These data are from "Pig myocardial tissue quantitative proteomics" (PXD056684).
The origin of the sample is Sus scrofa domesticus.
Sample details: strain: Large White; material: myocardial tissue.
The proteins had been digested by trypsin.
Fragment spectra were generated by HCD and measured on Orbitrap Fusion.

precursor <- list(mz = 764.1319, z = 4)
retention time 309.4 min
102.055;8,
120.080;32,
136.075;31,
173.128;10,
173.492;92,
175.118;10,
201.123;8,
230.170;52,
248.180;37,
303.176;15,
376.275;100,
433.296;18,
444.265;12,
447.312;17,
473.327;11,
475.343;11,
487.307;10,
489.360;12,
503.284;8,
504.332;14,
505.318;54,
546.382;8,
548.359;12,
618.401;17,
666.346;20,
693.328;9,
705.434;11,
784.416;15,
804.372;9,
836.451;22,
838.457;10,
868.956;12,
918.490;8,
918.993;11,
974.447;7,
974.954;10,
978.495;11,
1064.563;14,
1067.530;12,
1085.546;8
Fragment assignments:
| m/z | ion |
|---|---|
| 376.275 | y1 +K(+229.16) |
| 447.312 | y2 +A |
| 548.359 | y3 +T |
| 974.447 | b13^2 |
| 102.055 | immonium E |
| 230.170 | cleaved tag |
| 974.954 | b13^2 iso1 |
Match: (+229.16)-VK(+100.02)EMTERLEDEEEMNAELTAK(+229.16)
ID confidence: 0.35
Other possibilities: nothing close
Observed mass: 3052.498 Da